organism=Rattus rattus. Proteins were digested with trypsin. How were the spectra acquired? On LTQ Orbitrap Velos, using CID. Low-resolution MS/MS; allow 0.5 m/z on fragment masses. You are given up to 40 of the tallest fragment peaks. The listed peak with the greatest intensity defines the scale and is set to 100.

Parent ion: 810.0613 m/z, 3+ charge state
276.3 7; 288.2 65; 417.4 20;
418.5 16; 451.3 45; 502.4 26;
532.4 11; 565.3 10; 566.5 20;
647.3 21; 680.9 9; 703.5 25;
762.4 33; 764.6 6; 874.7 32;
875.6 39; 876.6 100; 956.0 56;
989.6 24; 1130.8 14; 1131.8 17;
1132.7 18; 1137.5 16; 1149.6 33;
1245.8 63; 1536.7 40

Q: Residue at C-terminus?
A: The residue is arginine (R).

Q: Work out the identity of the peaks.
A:
  288.2 y2
  417.4 y3
  532.4 y4
  647.3 y5
  762.4 y6
  875.6 y7
  989.6 y8
  1149.6 y9
  565.3 b2
  874.7 b5
  502.4 b6(2+)
  1132.7 b7
  566.5 y9-H2O(2+)

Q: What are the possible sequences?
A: [+304.2054]-LM[+15.9949]PLVEEFC[+57.0215]NLDDDELR, probability 99%